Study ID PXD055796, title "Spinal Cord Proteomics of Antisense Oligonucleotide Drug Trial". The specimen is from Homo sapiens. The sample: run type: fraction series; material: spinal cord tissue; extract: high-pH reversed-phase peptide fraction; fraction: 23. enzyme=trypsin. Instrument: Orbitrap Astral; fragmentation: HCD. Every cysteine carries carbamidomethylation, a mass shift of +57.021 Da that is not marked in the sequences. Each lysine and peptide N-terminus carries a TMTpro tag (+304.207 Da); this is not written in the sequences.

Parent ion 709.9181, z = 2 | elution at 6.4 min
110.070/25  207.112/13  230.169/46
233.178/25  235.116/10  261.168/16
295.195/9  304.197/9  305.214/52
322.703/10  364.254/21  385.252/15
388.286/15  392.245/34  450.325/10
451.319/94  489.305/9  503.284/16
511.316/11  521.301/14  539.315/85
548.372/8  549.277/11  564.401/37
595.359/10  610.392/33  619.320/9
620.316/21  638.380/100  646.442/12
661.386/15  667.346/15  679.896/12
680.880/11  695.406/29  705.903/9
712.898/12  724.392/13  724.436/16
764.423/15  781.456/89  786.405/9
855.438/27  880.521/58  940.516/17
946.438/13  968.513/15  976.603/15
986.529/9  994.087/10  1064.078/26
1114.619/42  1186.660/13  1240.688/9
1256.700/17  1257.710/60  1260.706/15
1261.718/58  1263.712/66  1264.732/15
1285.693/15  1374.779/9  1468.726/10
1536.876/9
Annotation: 451.319 [y1 +K] | 564.401 [y2 +I] | 724.436 [y3 +C] | 781.456 [y4 +G] | 880.521 [y5 +V] | 392.245 [b1 +S] | 539.315 [b2 +F] | 638.380 [b3 +V] | 695.406 [b4 +G] | 855.438 [b5 +C] | 968.513 [b6 +I] | 764.423 [y4-NH3] | 521.301 [b2-H2O] | 364.254 [a1] | 511.316 [a2] | 610.392 [a3] | 940.516 [a6] | 305.214 [tag ion]
Suggested sequence: SFVGCIK
ID confidence: 90%
Could also be: SFVGCLK, probability 10%
Mass alone cannot separate the I and L versions.
Precursor mass error: -2.3 ppm
Neutral mass: 1417.822 Da